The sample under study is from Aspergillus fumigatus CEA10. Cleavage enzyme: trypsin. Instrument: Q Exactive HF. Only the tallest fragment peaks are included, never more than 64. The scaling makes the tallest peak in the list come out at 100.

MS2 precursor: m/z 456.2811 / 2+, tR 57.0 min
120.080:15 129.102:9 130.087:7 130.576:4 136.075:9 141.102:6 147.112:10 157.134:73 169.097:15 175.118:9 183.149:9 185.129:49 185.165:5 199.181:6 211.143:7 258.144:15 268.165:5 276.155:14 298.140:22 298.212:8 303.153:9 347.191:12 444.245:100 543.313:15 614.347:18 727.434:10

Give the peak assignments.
[(147.112, "y1+"), (276.155, "y2+"), (347.191, "y3+"), (444.245, "y4+"), (543.313, "y5+"), (614.347, "y6+"), (727.434, "y7+"), (185.129, "b2+"), (298.212, "b3+"), (129.102, "y1-H2O+"), (130.087, "y1-NH3+"), (258.144, "y2-H2O+"), (157.134, "a2+"), (141.102, "int. PA-CO"), (169.097, "int. PA"), (268.165, "int. AVP"), (298.140, "int. PAE")]

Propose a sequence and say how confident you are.
ALLAVPAEK
Confidence: confident
Not ruled out: none in contention